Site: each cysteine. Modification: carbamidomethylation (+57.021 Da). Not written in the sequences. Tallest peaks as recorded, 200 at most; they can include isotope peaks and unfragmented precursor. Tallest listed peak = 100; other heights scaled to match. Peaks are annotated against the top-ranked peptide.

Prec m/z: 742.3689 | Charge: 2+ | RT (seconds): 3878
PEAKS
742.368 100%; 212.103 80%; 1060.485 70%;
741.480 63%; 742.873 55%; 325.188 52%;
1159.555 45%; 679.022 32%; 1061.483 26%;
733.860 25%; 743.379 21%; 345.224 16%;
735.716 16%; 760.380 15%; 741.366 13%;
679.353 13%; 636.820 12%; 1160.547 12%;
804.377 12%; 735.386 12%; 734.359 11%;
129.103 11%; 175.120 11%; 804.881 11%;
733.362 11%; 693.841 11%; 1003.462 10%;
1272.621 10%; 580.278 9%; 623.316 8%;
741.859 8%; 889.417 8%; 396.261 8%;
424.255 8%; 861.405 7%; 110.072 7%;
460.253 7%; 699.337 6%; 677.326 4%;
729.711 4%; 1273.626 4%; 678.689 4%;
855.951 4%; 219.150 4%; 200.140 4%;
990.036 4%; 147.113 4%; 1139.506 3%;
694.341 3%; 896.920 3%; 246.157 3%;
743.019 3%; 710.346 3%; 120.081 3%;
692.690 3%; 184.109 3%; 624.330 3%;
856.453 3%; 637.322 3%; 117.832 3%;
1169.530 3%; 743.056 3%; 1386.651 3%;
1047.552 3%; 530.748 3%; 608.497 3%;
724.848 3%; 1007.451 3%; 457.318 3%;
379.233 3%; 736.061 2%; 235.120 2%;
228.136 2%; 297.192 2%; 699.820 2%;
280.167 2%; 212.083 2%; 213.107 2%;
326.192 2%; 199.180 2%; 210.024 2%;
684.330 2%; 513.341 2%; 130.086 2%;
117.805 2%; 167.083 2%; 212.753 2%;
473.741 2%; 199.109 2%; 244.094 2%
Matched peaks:
mz,ion
175.120,y1 +R
246.157,y2 +A
345.224,y3 +V
460.253,y4 +D
623.316,y5 +Y
760.380,y6 +H
889.417,y7 +E
1003.462,y8 +N
1060.485,y9 +G
530.748,y9 2+
1159.555,y10 +V
580.278,y10 2+
1272.621,y11 +I
636.820,y11 2+
693.841,y12 2+ +N
212.103,b2 +PN
325.188,b3 +I
424.255,b4 +V
1139.506,b10
1007.451,b9-NH3
184.109,a2
297.192,a3
396.261,a4
733.362,parent-H2O 2+
733.860,parent-NH3 2+
742.368,parent 2+
200.140,int(NI-CO)
228.136,int(NI)
244.094,int(NE)
110.072,imm(H)
213.107,b2 isotope
326.192,b3 isotope
637.322,y11 2+ isotope
694.341,y12 2+ isotope
734.359,parent-NH3 2+ isotope
742.873,parent 2+ isotope
743.379,parent 2+ 2nd isotope
1061.483,y9 isotope
1273.626,y11 isotope
What it could be:
- PNIVGNEHYDVAR: 0.99
Modifications: none; Calculated monoisotopic mass: 1482.7215 Da; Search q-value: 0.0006; Protein: ATP synthase F(1) complex catalytic subunit beta, mitochondrial (Atp5f1b, P56480); Position in protein: 410-422; Organism: Mus musculus; Neutral mass: 1482.723 Da; Termini: one end was not made by the enzyme

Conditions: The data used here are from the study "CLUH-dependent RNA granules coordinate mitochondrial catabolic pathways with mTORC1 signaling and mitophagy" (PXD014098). Organism: Mus musculus. Experimental condition: material: primary hepatocytes; genotype: liver-specific Cluh knockout. Enzyme used for proteolysis: trypsin. MS/MS on Q Exactive, fragmentation by HCD.